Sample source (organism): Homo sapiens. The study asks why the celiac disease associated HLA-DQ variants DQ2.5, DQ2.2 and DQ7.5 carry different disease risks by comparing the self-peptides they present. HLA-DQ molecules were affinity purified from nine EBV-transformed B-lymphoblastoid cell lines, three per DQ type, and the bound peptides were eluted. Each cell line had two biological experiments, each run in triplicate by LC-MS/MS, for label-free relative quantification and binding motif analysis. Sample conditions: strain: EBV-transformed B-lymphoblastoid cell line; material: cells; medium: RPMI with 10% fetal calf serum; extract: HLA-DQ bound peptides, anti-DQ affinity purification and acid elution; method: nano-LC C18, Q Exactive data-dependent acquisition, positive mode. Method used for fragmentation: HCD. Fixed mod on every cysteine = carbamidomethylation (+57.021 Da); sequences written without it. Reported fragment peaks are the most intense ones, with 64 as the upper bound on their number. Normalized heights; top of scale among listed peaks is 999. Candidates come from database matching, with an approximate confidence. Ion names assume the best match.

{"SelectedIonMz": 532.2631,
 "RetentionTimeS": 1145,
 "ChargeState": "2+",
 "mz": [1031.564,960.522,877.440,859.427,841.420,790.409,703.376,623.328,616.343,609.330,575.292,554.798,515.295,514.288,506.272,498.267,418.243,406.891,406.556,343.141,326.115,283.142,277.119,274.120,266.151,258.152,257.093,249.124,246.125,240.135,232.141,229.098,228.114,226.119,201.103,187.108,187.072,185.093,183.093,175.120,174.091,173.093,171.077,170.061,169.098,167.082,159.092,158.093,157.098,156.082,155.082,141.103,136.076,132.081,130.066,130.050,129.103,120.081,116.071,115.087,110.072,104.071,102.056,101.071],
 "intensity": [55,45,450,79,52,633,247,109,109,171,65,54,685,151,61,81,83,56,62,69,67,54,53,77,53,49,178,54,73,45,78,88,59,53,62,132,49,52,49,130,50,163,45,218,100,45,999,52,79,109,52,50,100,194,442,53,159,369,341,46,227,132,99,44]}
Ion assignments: {"y1 +R": 175.120, "y2 +G": 232.141, "y4 +SV": 418.243, "y5 +P": 515.295, "y5^2": 258.152, "y6 +T": 616.343, "y7 +S": 703.376, "y8 +S": 790.409, "y9 +S": 877.440, "b2 +WS": 274.120, "y1-17": 158.093, "y5-17": 498.267, "y9-18": 859.427, "b3-18": 343.141, "a2": 246.125, "int(VG-28)": 129.103, "int(VG)": 157.098, "int(PS-18)": 167.082, "int(SV-18)": 169.098, "int(PS)": 185.093, "int(SV)": 187.108, "Imm-W": 159.092}
Top candidate: WSSSTPSVGR
ID confidence: confident
Close rivals: none in contention
Molecular formula: C45H70N14O16
Precursor mass error: +2.1 ppm
Matched intensity: 50%
Bonds covered: 8 of 9
From protein: Fc receptor-like protein 5 (FCRL5, Q96RD9)
Organism: Homo sapiens
Neutral mass: 1062.512 Da
Order taken from the database: S7-V8